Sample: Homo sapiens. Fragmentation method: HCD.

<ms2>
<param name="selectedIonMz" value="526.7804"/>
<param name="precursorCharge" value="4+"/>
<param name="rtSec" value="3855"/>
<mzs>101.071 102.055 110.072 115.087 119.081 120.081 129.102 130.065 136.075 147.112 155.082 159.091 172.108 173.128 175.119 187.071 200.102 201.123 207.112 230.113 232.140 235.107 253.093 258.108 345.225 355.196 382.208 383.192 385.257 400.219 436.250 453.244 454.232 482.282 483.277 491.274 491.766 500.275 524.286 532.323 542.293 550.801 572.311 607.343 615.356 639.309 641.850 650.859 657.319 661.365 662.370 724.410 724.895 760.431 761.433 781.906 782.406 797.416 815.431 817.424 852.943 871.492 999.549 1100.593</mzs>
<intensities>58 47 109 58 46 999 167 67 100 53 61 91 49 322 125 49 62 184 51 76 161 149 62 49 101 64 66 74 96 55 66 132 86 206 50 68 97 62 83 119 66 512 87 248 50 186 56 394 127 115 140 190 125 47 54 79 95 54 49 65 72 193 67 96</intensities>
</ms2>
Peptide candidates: {"QASLAADFSITQ[+0.9840]FKHLGRL": "90%"}
Formula: C95H150N26O28 | Precursor error: -8.9 ppm | Backbone bonds with an ion: 6 of 18 | Source protein: Probable phospholipid-transporting ATPase IIA (ATP9A, O75110) | Protein positions: 809-827 | Protein's organism: Homo sapiens | Measured neutral mass: 2103.092 Da
Marked peaks: 101.071 = a1, 110.072 = Imm-H, 120.081 = Imm-F, 172.108 = a2, 200.102 = b2, 258.108 = int. AAD, 345.225 = y3, 382.208 = b4-18, 383.192 = b4-17, 400.219 = b4, 453.244 = b5-18, 454.232 = b5-17, 483.277 = y12(3+), 524.286 = b6-18, 542.293 = b6, 639.309 = b7-18, 657.319 = b7, 724.410 = y12(2+), 781.906 = y13(2+), 782.406 = y13(2+) 13C, 817.424 = y14(2+), 852.943 = y15(2+)